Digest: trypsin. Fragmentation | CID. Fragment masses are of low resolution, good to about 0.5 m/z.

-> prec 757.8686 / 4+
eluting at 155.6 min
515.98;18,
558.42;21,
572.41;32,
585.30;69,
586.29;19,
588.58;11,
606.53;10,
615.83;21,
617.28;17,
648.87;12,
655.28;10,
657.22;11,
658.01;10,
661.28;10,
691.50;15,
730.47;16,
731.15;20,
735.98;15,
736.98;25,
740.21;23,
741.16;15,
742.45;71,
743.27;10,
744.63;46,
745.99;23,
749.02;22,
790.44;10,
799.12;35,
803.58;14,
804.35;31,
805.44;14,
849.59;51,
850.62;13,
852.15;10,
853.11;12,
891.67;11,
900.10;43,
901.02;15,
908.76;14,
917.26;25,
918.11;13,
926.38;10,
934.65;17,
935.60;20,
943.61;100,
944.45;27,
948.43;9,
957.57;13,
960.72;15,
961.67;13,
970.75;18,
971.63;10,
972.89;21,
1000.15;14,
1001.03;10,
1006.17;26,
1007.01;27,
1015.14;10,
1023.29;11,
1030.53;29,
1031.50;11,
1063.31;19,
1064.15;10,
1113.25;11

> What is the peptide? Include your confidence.
- LDGKNEFPEISTTSKYEANM(+15.99)GDPEVLK - very strong

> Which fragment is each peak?
585.30 (y5), 799.12 (y14++), 849.59 (y15++), 900.10 (y16++), 943.61 (y17++), 1000.15 (y18++), 1113.25 (y20++), 742.45 (y20+++), 657.22 (b6), 804.35 (b7), 1030.53 (b9), 572.41 (b10++), 615.83 (b11++), 970.75 (b17++), 1006.17 (b18++), 1063.31 (b19++), 586.29 (y5 isotope), 805.44 (b7 isotope), 1031.50 (b9 isotope)

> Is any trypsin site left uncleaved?
The missed-cleavage count is 2, with no cut after K4 and K15.